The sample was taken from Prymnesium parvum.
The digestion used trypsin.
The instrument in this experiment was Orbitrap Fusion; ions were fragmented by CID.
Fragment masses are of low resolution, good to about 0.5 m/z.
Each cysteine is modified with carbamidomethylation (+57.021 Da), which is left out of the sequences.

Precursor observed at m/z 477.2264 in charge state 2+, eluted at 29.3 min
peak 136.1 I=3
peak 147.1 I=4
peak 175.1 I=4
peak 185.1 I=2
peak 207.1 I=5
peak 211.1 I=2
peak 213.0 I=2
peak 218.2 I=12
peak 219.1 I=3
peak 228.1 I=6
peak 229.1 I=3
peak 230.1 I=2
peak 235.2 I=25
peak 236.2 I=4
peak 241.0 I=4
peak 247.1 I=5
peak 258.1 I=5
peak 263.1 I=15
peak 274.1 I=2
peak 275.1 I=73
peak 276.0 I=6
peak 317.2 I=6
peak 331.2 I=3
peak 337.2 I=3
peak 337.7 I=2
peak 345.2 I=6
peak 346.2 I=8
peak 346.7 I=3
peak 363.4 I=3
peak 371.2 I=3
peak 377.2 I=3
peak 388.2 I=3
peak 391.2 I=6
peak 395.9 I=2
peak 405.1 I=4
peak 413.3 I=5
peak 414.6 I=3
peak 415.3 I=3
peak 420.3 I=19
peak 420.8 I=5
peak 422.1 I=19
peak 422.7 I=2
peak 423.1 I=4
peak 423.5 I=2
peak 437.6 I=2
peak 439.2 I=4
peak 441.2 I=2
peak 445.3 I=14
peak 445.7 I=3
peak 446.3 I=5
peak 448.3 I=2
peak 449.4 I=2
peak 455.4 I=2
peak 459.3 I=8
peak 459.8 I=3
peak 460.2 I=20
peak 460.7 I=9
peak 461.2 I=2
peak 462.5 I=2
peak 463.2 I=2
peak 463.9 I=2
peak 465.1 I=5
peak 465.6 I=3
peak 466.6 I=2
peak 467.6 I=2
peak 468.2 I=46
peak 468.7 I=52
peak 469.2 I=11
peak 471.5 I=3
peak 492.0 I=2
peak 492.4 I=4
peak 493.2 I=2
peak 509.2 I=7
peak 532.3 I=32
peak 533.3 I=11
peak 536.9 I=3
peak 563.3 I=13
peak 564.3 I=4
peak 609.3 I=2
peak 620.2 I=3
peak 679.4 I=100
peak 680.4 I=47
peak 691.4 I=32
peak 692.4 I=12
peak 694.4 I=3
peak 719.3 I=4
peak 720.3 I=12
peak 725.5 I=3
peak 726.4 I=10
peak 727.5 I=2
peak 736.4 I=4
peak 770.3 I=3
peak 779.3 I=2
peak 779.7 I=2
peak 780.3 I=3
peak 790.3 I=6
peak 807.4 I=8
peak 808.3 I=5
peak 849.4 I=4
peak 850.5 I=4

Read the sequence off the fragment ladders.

For precursor m/z 477.2264 and charge 2+: neutral mass 952.438 Da.

From a start of water plus a proton (19.018), the y ions read from the C-terminal end:
y1 147.1: +128.1 = K/Q
y2 218.2: +71.1 = A
y3 317.2: +99.0 = V
y4 388.2: +71.0 = A
y5 445.3: +57.1 = G
y6 532.3: +87.0 = S
y7 679.4: +147.1 = F
Going from the last y ion to the whole peptide (MH+): 274.0 = maybe C(+57.02) + N, or H + H; order not shown

b ladder (N-terminus first), start = proton (1.007):
b2 275.1: +274.1 = maybe C(+57.02) + N, or H + H; order not shown
b3 422.1: +147.0 = F
b4 509.2: +87.1 = S
b(n) 807.4: +298.2 = a gap, left open
Between the last b ion and the whole peptide (MH+ - H2O): 128.0 = K/Q

The steps fix <274.1>FSGAVA(K/Q), where a mass stands for residues that they leave open.

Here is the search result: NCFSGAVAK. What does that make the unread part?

Gap 274.1 -> NC(+57.02) (274.074)
Peptide mass: 952.444 Da (calculated).

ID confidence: 99%
Interpreted peaks: y1 at 147.1, y2 at 218.2, y3 at 317.2, y4 at 388.2, y5 at 445.3, y6 at 532.3, y7 at 679.4, y8++ at 420.3, b2 at 275.1, b3 at 422.1, b4 at 509.2, b8 at 807.4, y4-NH3 at 371.2, b2-NH3 at 258.1, b3-NH3 at 405.1, b6-NH3 at 620.2, b7-NH3 at 719.3, b8-NH3 at 790.3, a2 at 247.1, precursor-H2O++ at 468.2, y6 M+1 at 533.3, y7 M+1 at 680.4, b8 M+1 at 808.3